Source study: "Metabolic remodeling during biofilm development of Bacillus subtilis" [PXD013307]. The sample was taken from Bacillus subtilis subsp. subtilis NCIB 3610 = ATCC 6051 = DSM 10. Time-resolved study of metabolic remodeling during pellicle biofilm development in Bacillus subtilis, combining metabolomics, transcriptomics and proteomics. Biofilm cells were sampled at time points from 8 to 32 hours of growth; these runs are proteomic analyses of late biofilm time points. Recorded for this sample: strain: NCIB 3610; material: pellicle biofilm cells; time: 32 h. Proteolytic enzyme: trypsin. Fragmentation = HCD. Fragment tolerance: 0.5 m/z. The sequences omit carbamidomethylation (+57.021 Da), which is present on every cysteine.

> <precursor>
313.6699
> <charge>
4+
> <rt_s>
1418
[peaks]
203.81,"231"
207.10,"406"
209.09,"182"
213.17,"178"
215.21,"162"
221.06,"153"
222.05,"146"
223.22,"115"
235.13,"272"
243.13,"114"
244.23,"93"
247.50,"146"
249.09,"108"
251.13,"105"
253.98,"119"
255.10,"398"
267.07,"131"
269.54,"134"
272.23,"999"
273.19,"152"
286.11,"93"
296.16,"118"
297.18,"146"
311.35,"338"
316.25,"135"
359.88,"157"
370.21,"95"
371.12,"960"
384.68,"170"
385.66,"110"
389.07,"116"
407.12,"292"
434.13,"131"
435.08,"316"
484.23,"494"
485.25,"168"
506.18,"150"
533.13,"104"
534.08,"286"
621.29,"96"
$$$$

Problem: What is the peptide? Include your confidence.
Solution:
1. [-17.0265]-QGEHVPHLVPR (confidence 99%)

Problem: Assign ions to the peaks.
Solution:
y2 272.23
y3 371.12
y4 484.23
y5 621.29
y5(2+) 311.35
b4 435.08
b5 534.08
b6(2+) 316.25
b7(2+) 384.68
y2-NH3 255.10
a4 407.12
y6(2+) or b10(3+) 359.88
y4 iso1 485.25

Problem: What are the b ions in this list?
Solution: b4, b5, b6 and b7.

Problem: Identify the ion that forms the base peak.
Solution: m/z 272.23 is identified as y2, representing the last 2 residues (PR), charge 1+.